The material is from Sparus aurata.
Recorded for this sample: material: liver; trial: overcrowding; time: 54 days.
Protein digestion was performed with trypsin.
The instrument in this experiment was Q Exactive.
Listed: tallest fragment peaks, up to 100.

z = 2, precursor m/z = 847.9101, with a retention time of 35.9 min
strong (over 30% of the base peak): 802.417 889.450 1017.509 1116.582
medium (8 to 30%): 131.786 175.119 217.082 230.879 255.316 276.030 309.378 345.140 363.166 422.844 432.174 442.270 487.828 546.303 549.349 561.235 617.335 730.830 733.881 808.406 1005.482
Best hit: SEQSFVQSGQAGQSVR - 0.99
Molecular formula: C69H111N23O27 | Calculated mass: 1693.8020 Da | Share of listed intensity explained: 67% | Cleavages seen: 10 of 15 | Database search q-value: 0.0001 | Organism: Sparus aurata | Precursor neutral mass: 1693.806 Da
Peak assignments: 175.119 (y1), 217.082 (b2), 345.140 (b3), 363.166 (QSF internal), 432.174 (b4), 546.303 (y5), 561.235 (b5-H2O), 617.335 (y6), 802.417 (y8), 889.450 (y9), 1017.509 (y10), 1116.582 (y11)